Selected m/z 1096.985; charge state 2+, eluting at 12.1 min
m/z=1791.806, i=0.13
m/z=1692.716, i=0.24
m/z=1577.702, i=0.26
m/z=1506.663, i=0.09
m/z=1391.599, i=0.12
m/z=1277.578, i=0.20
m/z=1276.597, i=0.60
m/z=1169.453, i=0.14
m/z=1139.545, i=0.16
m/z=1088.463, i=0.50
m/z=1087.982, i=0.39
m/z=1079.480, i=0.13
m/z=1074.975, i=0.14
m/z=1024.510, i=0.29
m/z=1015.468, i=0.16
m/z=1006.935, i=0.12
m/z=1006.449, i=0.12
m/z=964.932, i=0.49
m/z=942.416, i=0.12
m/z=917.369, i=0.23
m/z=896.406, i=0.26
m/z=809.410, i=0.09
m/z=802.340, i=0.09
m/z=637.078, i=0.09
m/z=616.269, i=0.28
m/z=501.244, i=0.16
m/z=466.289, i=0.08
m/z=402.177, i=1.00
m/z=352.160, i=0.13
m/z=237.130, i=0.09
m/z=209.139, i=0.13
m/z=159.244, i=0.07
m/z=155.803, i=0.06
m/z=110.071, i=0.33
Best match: TYHVDAN(deam)DHDQSRKSQQY (prob. 98%)
Modifications: deamidation on N7 | Chemical formula: C91H133N29O35 | Theoretical neutral mass: 2191.9519 Da | Backbone bonds with an ion: 11 of 17
Identified fragments: 1024.510 (y8+); 1139.545 (y9+); 1276.597 (y10+); 1506.663 (y12+); 1577.702 (y13+); 1692.716 (y14+); 1791.806 (y15+); 896.406 (y15++); 964.932 (y16++); 402.177 (b3+); 501.244 (b4+); 616.269 (b5+); 802.340 (b7+); 917.369 (b8+); 1169.453 (b10+); 942.416 (b16++); 1006.449 (b17++); 1087.982 (p-H2O++); 1088.463 (p-NH3++); 352.160 (internal-HVD); 110.071 (Imm-H)

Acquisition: Sampled organism(s): Homo sapiens. Hypotonic sperm lysis, reduction/alkylation, HCl acid extraction and TCA precipitation of protamines; SDS-PAGE protamine 1/2 bands digested with trypsin, chymotrypsin or elastase; nanoLC C18 30 min gradient, Orbitrap Fusion Lumos data-dependent MS/MS. Recorded for this sample: material: sperm; extract: acid-extracted protamines, gel bands of protamine 1 and 2. Protease: chymotrypsin. Spectrometer: Orbitrap Fusion Lumos.